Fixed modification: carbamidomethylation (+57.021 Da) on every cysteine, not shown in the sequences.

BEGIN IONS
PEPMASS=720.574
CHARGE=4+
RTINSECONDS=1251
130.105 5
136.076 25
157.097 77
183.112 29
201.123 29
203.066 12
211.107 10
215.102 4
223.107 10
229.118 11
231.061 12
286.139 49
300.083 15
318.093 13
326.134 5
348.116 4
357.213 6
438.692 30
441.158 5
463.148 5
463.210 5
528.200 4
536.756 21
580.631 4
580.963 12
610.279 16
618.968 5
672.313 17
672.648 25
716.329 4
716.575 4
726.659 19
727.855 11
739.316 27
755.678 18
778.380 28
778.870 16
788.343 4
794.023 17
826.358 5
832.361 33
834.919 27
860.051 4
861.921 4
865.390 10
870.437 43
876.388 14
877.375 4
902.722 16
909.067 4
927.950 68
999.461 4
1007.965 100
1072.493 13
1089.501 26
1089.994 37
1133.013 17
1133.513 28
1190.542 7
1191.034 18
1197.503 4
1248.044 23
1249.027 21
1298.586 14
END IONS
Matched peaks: 136.076 [immonium Y]; 157.097 [b2]; 201.123 [internal-VE-CO]; 203.066 [internal-DS]; 211.107 [internal-VE-H2O]; 215.102 [internal-VD]; 229.118 [internal-VE]; 231.061 [internal-DD]; 286.139 [b3]; 300.083 [internal-DDS-H2O]; 318.093 [internal-DDS]; 438.692 [y7(2+)]; 463.210 [y4]; 536.756 [y9(2+)]; 580.631 [y15(3+)]; 610.279 [y5]; 618.968 [y16(3+)]; 672.313 [y17(3+)]; 672.648 [y17(3+) M+1]; 716.329 [p-NH3(4+)]; 716.575 [p-NH3(4+) M+1]; 726.659 [y18(3+)]; 727.855 [y12(2+)]; 739.316 [y6]; 755.678 [y19(3+)]; 778.380 [y13(2+)]; 794.023 [y20(3+)]; 832.361 [y21(3+)]; 834.919 [y14(2+)]; 861.921 [y15-NH3(2+)]; 865.390 [y22(3+)]; 870.437 [y15(2+)]; 876.388 [y7]; 927.950 [y16(2+)]; 999.461 [y17-NH3(2+)]; 1007.965 [y17(2+)]; 1072.493 [y9]; 1089.501 [y18(2+)]; 1089.994 [y18(2+) M+1]; 1133.013 [y19(2+)]; 1133.513 [y19(2+) M+1]; 1190.542 [y20(2+)]; 1191.034 [y20(2+) M+1]; 1248.044 [y21(2+)]; 1298.586 [y11]
First choice: GVEVDDSYCDALTRPEPVHEFCAGR (confidence 99%)
Molecular formula: C121H183N35O43S2
Monoisotopic mass: 2878.2650 Da
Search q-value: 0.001
Organism: Mus musculus
Observed mass: 2878.267 Da
Specificity: one end was not made by the enzyme
Stretches of unproven order: G1-V2, P15-E16, P17-V18, C22-R25

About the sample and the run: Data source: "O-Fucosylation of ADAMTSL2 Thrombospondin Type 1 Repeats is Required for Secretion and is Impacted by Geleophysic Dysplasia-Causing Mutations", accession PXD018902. Species of origin: Mus musculus. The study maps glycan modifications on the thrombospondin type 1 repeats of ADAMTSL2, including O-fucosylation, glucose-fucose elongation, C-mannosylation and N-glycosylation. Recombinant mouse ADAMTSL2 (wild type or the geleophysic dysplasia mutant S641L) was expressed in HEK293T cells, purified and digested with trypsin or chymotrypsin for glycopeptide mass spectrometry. Sample conditions: strain: HEK293T (expression host); material: purified recombinant ADAMTSL2-Myc-6xHis protein. Proteins were proteolysed with trypsin. Spectra were acquired by HCD fragmentation; the instrument was Q Exactive.